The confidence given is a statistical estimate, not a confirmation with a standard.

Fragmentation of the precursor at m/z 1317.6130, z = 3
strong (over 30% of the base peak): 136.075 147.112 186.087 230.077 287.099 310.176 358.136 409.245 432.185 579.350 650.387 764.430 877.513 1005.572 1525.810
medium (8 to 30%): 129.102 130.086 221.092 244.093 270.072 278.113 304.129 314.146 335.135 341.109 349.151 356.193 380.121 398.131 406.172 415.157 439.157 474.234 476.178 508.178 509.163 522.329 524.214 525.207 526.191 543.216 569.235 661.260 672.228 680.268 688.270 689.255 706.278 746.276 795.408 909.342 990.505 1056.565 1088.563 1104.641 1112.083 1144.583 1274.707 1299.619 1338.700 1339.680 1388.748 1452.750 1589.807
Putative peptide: NDGAGQYGYNAYSNGDQPVYNIHNSM(+15.99)VQLNAGIVYK (fairly confident)
Mods: oxidation on M26 | Elemental formula: C172H252N48O58S | Monoisotopic mass: 3949.7966 Da | Mass error: +5.2 ppm | Cleavages seen: 21 of 35 | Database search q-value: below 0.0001 | Measured neutral mass: 3949.817 Da
Ion assignments: 129.102 = y1-H2O, 130.086 = y1-NH3, 136.075 = immonium Y, 147.112 = y1, 186.087 = internal GQ, 221.092 = internal YG, 230.077 = b2, 244.093 = internal DQ, 270.072 = b3-NH3, 278.113 = internal YN, 287.099 = b3, 310.176 = y2, 314.146 = internal GAGQ, 335.135 = internal GYN, 341.109 = b4-NH3, 349.151 = internal GQY, 356.193 = internal QLN, 358.136 = b4, 398.131 = b5-NH3, 406.172 = internal GQYG, 409.245 = y3, 415.157 = b5, 474.234 = internal PVYN, 522.329 = y4, 525.207 = b6-H2O, 526.191 = b6-NH3, 543.216 = b6, 579.350 = y5, 650.387 = y6, 688.270 = b7-H2O, 689.255 = b7-NH3, 706.278 = b7, 746.276 = b8-NH3, 764.430 = y7, 795.408 = y14²⁺, 877.513 = y8, 909.342 = b9-NH3, 990.505 = y17²⁺, 1005.572 = y9, 1056.565 = y19-CH4SO²⁺, 1088.563 = y19²⁺, 1104.641 = y10, 1274.707 = y12-CH4SO, 1338.700 = y12, 1388.748 = y13-CH4SO, 1452.750 = y13, 1525.810 = y14-CH4SO, 1589.807 = y14

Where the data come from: Sampled organism(s): Prevotella intermedia ATCC 25611 = DSM 20706. The sample: strain: ATCC 25611; medium: brain-heart infusion and tryptic soy broth with hemin, vitamin K and cysteine; time: 24 h growth. The digesting enzyme was trypsin. Analysis was carried out on Orbitrap Fusion Lumos.